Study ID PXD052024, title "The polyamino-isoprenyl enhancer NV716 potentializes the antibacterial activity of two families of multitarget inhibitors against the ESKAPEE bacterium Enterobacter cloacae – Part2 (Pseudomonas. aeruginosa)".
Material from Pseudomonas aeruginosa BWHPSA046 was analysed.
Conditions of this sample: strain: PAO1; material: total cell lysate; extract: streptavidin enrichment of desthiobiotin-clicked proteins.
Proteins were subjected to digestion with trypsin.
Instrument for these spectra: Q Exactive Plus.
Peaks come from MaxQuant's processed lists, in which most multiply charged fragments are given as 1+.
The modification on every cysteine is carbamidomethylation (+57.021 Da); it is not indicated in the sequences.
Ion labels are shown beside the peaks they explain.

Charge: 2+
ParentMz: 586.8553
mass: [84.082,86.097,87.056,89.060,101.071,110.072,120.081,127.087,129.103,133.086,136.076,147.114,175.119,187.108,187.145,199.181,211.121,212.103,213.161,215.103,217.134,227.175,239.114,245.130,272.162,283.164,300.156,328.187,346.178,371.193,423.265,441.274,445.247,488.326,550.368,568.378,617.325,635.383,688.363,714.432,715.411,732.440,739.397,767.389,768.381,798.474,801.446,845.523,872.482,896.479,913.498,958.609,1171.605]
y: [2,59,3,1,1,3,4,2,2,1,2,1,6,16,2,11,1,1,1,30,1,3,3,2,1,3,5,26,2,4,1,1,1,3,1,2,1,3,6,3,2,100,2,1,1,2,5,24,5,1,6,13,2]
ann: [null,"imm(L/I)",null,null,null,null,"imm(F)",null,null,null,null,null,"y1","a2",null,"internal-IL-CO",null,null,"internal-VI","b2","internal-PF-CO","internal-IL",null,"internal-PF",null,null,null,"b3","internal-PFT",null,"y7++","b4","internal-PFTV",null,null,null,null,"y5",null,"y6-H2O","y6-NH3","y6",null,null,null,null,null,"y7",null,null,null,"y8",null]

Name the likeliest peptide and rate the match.
DVILPFTVLR
Match confidence: 0.99

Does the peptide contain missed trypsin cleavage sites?
Zero.

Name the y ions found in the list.
y1, y5, y6, y7 and y8.